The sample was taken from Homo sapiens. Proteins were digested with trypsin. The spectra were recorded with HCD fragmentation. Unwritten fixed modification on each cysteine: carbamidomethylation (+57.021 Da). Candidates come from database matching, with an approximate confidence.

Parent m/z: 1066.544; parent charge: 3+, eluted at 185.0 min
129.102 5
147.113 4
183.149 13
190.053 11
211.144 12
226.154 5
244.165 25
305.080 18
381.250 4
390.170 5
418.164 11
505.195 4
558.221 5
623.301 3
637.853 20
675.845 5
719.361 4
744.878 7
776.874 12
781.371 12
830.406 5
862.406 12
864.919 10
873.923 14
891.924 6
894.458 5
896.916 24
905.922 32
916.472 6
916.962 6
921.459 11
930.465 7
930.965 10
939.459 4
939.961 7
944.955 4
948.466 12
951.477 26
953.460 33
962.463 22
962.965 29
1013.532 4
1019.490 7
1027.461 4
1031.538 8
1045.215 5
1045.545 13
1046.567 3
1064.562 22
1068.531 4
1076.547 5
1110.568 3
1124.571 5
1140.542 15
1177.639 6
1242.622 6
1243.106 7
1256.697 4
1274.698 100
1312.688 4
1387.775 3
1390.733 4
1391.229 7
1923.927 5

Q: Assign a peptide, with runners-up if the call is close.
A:
1. (ac)-M(ox)DLSAASHRIPLSDGNSIPIIGLGTYSEPK (99%)

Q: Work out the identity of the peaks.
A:
129.102,y1-H2O
147.113,y1
183.149,int(IP-CO)
190.053,b1
211.144,int(IP)
226.154,y2-H2O
244.165,y2
305.080,b2
381.250,int(PIIG)
390.170,a3
418.164,b3
505.195,b4
558.221,b5-H2O
623.301,y5
637.853,y12++
675.845,b12++
719.361,b13++
776.874,b14++
781.371,y7
862.406,b16++
894.458,y8
896.916,b17-H2O++
905.922,b17++
951.477,y9
953.460,b18-H2O++
962.463,b18++
962.965,b18++ isotope
1027.461,b9
1045.215,p-CH4SO+++
1045.545,p-CH4SO+++ isotope
1064.562,y10
1076.547,b10-CH4SO
1140.542,b10
1177.639,y11
1256.697,y12-H2O
1274.698,y12
1387.775,y13
1390.733,y27++
1391.229,y27++ isotope
1923.927,b18

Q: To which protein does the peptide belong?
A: Aldo-keto reductase family 1 member D1 (AKR1D1, P51857), residues 1 to 30.

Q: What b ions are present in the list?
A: b1, b2, b3, b4, b9, b10, b12, b13, b14, b16, b17 and b18.